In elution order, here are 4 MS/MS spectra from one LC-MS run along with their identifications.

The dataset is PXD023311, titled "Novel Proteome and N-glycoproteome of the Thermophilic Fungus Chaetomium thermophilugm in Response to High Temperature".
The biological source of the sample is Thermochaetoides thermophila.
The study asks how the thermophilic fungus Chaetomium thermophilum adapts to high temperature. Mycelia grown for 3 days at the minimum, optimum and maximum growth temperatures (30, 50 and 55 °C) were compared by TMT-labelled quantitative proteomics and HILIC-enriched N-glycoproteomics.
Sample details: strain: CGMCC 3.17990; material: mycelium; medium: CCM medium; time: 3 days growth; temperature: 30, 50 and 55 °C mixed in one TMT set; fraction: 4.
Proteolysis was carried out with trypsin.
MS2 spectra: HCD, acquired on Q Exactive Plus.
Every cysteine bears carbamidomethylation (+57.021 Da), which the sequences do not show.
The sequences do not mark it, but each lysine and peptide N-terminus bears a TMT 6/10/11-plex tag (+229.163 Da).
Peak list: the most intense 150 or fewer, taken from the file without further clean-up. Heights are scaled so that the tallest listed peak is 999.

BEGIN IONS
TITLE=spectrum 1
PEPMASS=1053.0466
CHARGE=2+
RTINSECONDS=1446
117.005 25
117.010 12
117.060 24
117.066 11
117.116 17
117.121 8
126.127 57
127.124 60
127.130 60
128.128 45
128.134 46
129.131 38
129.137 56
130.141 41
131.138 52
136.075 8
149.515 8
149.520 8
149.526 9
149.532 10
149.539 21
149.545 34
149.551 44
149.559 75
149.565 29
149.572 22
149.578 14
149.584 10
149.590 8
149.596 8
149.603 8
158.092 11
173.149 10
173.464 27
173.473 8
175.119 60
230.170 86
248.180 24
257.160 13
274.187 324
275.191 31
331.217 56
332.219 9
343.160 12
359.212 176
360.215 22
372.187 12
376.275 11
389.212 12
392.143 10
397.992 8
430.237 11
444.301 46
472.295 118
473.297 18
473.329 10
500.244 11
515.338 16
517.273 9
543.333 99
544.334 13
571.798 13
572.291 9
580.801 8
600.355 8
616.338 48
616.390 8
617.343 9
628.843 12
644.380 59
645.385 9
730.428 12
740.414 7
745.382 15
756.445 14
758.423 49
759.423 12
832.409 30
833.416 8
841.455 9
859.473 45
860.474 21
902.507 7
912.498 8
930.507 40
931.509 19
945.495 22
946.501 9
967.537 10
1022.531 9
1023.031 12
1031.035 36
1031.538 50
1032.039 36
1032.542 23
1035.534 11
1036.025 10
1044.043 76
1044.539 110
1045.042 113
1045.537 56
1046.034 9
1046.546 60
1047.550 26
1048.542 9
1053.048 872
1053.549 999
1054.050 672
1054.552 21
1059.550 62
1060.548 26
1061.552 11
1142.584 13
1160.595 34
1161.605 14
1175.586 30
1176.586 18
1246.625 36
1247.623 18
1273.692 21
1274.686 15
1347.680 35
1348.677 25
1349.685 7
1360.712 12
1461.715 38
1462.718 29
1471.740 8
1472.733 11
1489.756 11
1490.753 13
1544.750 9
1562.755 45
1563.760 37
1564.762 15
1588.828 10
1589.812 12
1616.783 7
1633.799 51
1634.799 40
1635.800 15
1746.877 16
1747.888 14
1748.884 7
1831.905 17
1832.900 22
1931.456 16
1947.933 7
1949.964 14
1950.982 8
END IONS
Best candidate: EIATNTAETLSEVQDVR, confident
Molecular formula: C85[13C]4H150N23[15N]O34
Mass error: -3.1 ppm
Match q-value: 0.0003
Source protein: t-SNARE coiled-coil homology domain-containing protein (CTHT_0060980, G0SF67)
Protein's organism: Chaetomium thermophilum
Measured neutral mass: 2104.079 Da
Order not fixed by the main ion series: none
Peak identities: {"175.119": "y1", "274.187": "y2", "389.212": "y3", "517.273": "y4", "616.338": "y5", "745.382": "y6", "832.409": "y7", "945.495": "y8", "1046.546": "y9", "1175.586": "y10", "1246.625": "y11", "1347.680": "y12", "1461.715": "y13", "1562.755": "y14", "1633.799": "y15", "1746.877": "y16", "359.212": "b1", "472.295": "b2", "543.333": "b3", "644.380": "b4", "758.423": "b5", "859.473": "b6", "930.507": "b7", "1059.550": "b8", "1160.595": "b9", "1273.692": "b10", "1360.712": "b11", "1489.756": "b12", "1588.828": "b13", "1831.905": "b15", "158.092": "y1-NH3", "257.160": "y2-NH3", "372.187": "y3-NH3", "500.244": "y4-NH3", "1544.750": "y14-H2O", "1616.783": "y15-NH3", "740.414": "b5-H2O", "841.455": "b6-H2O", "912.498": "b7-H2O", "1142.584": "b9-H2O", "1471.740": "b12-H2O", "1472.733": "b12-NH3", "331.217": "a1", "444.301": "a2", "515.338": "a3", "730.428": "a5", "902.507": "a7", "1044.043": "precursor-H2O++", "1044.539": "precursor-NH3++", "1053.048": "precursor++", "343.160": "internal-VQD", "230.170": "whole tag", "126.127": "reporter ion", "127.124": "reporter ion", "127.130": "reporter ion", "128.128": "reporter ion", "128.134": "reporter ion", "129.131": "reporter ion", "129.137": "reporter ion", "130.141": "reporter ion", "131.138": "reporter ion", "275.191": "y2 isotope", "332.219": "a1 isotope", "360.215": "b1 isotope", "473.297": "b2 isotope", "544.334": "b3 isotope", "617.343": "y5 isotope", "645.385": "b4 isotope", "759.423": "b5 isotope", "833.416": "y7 isotope", "860.474": "b6 isotope", "931.509": "b7 isotope", "946.501": "y8 isotope", "1045.042": "precursor-NH3++ isotope", "1045.537": "precursor-NH3++ 2nd isotope", "1046.034": "precursor-NH3++ 3rd isotope", "1047.550": "y9 isotope", "1053.549": "precursor++ isotope", "1054.050": "precursor++ 2nd isotope", "1054.552": "precursor++ 3rd isotope", "1060.548": "b8 isotope", "1061.552": "b8 2nd isotope", "1161.605": "b9 isotope", "1176.586": "y10 isotope", "1247.623": "y11 isotope", "1274.686": "b10 isotope", "1348.677": "y12 isotope", "1349.685": "y12 2nd isotope", "1462.718": "y13 isotope", "1490.753": "b12 isotope", "1563.760": "y14 isotope", "1564.762": "y14 2nd isotope", "1634.799": "y15 isotope", "1635.800": "y15 2nd isotope", "1747.888": "y16 isotope", "1748.884": "y16 2nd isotope", "1832.900": "b15 isotope"}

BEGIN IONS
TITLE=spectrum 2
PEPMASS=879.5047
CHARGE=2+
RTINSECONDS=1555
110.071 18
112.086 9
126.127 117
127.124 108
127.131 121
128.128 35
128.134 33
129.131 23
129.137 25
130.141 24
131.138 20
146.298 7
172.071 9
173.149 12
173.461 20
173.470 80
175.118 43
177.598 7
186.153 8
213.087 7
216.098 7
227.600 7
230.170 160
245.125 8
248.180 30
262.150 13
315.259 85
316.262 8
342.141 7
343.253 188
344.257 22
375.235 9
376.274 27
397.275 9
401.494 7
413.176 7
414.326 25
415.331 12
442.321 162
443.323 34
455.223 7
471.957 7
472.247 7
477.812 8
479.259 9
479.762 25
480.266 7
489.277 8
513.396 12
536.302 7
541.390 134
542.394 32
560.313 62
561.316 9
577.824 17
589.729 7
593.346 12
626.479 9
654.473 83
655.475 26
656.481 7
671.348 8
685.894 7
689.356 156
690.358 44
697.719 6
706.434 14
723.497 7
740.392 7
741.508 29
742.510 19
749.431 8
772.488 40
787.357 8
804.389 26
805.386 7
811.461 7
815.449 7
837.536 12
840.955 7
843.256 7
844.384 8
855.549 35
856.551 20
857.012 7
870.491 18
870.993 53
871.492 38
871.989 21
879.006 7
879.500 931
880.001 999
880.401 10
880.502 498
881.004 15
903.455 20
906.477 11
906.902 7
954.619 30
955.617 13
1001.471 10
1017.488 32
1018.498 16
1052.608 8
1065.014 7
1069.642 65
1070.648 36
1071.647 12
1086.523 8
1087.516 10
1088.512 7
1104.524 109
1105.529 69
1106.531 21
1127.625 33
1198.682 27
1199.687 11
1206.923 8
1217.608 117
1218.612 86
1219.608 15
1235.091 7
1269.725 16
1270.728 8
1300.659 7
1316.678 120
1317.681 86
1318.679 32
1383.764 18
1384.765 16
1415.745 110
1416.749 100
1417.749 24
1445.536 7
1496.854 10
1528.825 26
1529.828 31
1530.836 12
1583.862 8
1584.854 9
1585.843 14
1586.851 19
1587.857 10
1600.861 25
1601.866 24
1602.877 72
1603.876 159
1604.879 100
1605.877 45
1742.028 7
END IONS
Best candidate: LVVLSNVDEANISR, probable
Molecular formula: C73[13C]4H133N20[15N]O25
Mass error: +3.5 ppm
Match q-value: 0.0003
Source protein: Uncharacterized protein (CTHT_0073750, G0SHX9)
Protein's organism: Chaetomium thermophilum
Measured neutral mass: 1756.995 Da
Order not fixed by the main ion series: none
Peak identities: {"175.118": "y1", "262.150": "y2", "375.235": "y3", "489.277": "y4", "560.313": "y5", "689.356": "y6", "804.389": "y7", "903.455": "y8", "1017.488": "y9", "1104.524": "y10", "1217.608": "y11", "1316.678": "y12", "1415.745": "y13", "343.253": "b1", "442.321": "b2", "541.390": "b3", "654.473": "b4", "741.508": "b5", "855.549": "b6", "954.619": "b7", "1069.642": "b8", "1198.682": "b9", "1269.725": "b10", "1383.764": "b11", "1496.854": "b12", "245.125": "y2-NH3", "472.247": "y4-NH3", "671.348": "y6-H2O", "787.357": "y7-NH3", "1086.523": "y10-H2O", "723.497": "b5-H2O", "837.536": "b6-H2O", "1052.608": "b8-NH3", "315.259": "a1", "414.326": "a2", "513.396": "a3", "626.479": "a4", "870.491": "precursor-H2O++", "870.993": "precursor-NH3++", "879.500": "precursor++", "112.086": "immonium R-NH3", "230.170": "whole tag", "126.127": "reporter ion", "127.124": "reporter ion", "127.131": "reporter ion", "128.128": "reporter ion", "128.134": "reporter ion", "129.131": "reporter ion", "129.137": "reporter ion", "130.141": "reporter ion", "131.138": "reporter ion", "316.262": "a1 isotope", "344.257": "b1 isotope", "415.331": "a2 isotope", "443.323": "b2 isotope", "542.394": "b3 isotope", "561.316": "y5 isotope", "655.475": "b4 isotope", "656.481": "b4 2nd isotope", "690.358": "y6 isotope", "742.510": "b5 isotope", "805.386": "y7 isotope", "856.551": "b6 isotope", "871.492": "precursor-NH3++ isotope", "871.989": "precursor-NH3++ 2nd isotope", "880.001": "precursor++ isotope", "880.502": "precursor++ 2nd isotope", "881.004": "precursor++ 3rd isotope", "955.617": "b7 isotope", "1018.498": "y9 isotope", "1070.648": "b8 isotope", "1071.647": "b8 2nd isotope", "1105.529": "y10 isotope", "1106.531": "y10 2nd isotope", "1199.687": "b9 isotope", "1218.612": "y11 isotope", "1219.608": "y11 2nd isotope", "1270.728": "b10 isotope", "1317.681": "y12 isotope", "1318.679": "y12 2nd isotope", "1384.765": "b11 isotope", "1416.749": "y13 isotope", "1417.749": "y13 2nd isotope"}

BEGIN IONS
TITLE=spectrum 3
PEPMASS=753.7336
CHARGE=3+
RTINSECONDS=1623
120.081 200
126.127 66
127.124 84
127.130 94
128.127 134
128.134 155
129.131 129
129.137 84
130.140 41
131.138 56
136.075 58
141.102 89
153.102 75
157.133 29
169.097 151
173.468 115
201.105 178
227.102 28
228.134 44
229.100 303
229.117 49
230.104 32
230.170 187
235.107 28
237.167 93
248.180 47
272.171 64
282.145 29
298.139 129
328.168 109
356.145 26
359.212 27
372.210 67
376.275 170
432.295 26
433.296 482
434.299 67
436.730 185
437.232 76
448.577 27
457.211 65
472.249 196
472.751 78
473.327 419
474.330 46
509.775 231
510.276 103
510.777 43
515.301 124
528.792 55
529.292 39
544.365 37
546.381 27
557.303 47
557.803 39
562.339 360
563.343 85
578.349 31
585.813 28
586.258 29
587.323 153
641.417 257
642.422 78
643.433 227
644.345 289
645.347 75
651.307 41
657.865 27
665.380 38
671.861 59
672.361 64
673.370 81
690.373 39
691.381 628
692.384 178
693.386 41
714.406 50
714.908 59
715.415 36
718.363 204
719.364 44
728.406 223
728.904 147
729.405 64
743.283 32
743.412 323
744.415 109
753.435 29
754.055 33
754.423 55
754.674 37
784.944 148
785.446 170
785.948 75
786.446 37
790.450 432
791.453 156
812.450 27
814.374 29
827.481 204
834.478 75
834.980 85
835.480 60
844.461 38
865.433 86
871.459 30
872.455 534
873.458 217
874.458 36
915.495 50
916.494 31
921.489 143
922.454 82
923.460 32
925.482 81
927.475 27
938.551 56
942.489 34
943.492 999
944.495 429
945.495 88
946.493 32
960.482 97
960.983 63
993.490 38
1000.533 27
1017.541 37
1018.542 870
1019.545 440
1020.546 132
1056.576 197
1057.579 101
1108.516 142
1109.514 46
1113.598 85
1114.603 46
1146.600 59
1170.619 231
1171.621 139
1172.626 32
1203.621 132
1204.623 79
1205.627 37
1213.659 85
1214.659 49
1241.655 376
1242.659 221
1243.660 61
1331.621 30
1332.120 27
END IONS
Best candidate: LGDEVEAIGGAPMVEEGK, confident
Molecular formula: C92[13C]8H165N21[15N]2O33S
Mass error: -3.5 ppm
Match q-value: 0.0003
Source protein: Putative 40S ribosomal protein (CTHT_0018890, G0S2Y0)
Protein's organism: Chaetomium thermophilum
Measured neutral mass: 2258.179 Da
Order not fixed by the main ion series: L1-D3
Peak identities: {"376.275": "y1", "433.296": "y2", "562.339": "y3", "691.381": "y4", "790.450": "y5", "921.489": "y6", "1018.542": "y7", "509.775": "y7++", "1146.600": "y9", "1203.621": "y10", "515.301": "b3", "644.345": "b4", "743.412": "b5", "872.455": "b6", "943.492": "b7", "1056.576": "b8", "1113.598": "b9", "1170.619": "b10", "1241.655": "b11", "673.370": "y4-H2O", "1000.533": "y7-H2O", "925.482": "b7-H2O", "715.415": "a5", "844.461": "a6", "915.495": "a7", "1213.659": "a11", "141.102": "internal-AP-CO", "169.097": "internal-AP", "201.105": "internal-PM-CO", "228.134": "internal-IGG", "229.100": "internal-PM", "229.117": "internal-EV", "328.168": "internal-PMV", "457.211": "internal-PMVE", "230.170": "whole tag", "126.127": "reporter ion", "127.124": "reporter ion", "127.130": "reporter ion", "128.127": "reporter ion", "128.134": "reporter ion", "129.131": "reporter ion", "129.137": "reporter ion", "130.140": "reporter ion", "131.138": "reporter ion", "230.104": "internal-PM isotope", "434.299": "y2 isotope", "510.276": "y7++ isotope", "510.777": "y7++ 2nd isotope", "563.343": "y3 isotope", "645.347": "b4 isotope", "692.384": "y4 isotope", "693.386": "y4 2nd isotope", "744.415": "b5 isotope", "791.453": "y5 isotope", "873.458": "b6 isotope", "874.458": "b6 2nd isotope", "916.494": "a7 isotope", "944.495": "b7 isotope", "945.495": "b7 2nd isotope", "946.493": "b7 3rd isotope", "1019.545": "y7 isotope", "1020.546": "y7 2nd isotope", "1057.579": "b8 isotope", "1114.603": "b9 isotope", "1171.621": "b10 isotope", "1172.626": "b10 2nd isotope", "1204.623": "y10 isotope", "1205.627": "y10 2nd isotope", "1214.659": "a11 isotope", "1242.659": "b11 isotope", "1243.660": "b11 2nd isotope"}

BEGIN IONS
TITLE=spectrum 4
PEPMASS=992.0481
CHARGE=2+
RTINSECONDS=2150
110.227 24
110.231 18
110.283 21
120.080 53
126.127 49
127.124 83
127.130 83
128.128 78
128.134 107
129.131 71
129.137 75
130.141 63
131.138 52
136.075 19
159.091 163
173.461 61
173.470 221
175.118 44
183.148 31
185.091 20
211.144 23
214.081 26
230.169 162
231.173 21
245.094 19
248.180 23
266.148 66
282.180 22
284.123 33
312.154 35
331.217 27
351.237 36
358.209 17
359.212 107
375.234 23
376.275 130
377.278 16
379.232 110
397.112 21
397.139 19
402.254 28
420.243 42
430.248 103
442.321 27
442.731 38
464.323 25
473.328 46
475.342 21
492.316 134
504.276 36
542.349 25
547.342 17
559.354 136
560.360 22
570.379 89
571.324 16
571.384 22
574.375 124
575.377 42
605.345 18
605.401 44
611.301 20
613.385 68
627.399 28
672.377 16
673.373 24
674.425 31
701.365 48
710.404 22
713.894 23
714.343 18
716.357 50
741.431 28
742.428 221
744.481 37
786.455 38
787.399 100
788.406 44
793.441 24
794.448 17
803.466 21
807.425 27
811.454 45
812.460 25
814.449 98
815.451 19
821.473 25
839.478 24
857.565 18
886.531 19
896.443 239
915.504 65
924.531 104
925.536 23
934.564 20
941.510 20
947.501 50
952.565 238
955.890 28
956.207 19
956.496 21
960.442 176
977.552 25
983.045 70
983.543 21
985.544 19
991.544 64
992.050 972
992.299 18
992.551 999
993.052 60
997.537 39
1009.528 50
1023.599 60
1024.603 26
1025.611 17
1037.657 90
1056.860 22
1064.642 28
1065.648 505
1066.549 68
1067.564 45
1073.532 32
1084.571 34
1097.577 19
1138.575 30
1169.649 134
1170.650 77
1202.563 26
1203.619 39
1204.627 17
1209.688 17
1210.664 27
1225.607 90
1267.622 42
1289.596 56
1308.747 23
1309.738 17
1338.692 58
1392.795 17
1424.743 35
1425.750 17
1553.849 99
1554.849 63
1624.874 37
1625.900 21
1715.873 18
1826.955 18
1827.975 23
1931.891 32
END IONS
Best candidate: EAPSSLPGELVDALLSR, confident
Molecular formula: C84[13C]4H148N21[15N]O29
Mass error: -3.6 ppm
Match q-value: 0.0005
Source protein: E3 ubiquitin-protein ligase listerin (CTHT_0037220, G0S7W4)
Protein's organism: Chaetomium thermophilum
Measured neutral mass: 1982.082 Da
Order not fixed by the main ion series: P3-S5, P7-E9, L10-D12, A13-L14, L15-S16
Peak identities: {"175.118": "y1", "375.234": "y3", "559.354": "y5", "886.531": "y8", "1169.649": "y11", "1553.849": "y15", "1624.874": "y16", "359.212": "b1", "430.248": "b2", "701.365": "b5", "814.449": "b6", "1424.743": "b12", "358.209": "y3-NH3", "331.217": "a1", "402.254": "a2", "673.373": "a5", "786.455": "a6", "983.045": "precursor-H2O++", "992.050": "precursor++", "230.169": "whole tag", "126.127": "reporter ion", "127.124": "reporter ion", "127.130": "reporter ion", "128.128": "reporter ion", "128.134": "reporter ion", "129.131": "reporter ion", "129.137": "reporter ion", "130.141": "reporter ion", "131.138": "reporter ion", "231.173": "whole tag isotope", "560.360": "y5 isotope", "815.451": "b6 isotope", "983.543": "precursor-H2O++ isotope", "992.551": "precursor++ isotope", "993.052": "precursor++ 2nd isotope", "1170.650": "y11 isotope", "1425.750": "b12 isotope", "1554.849": "y15 isotope"}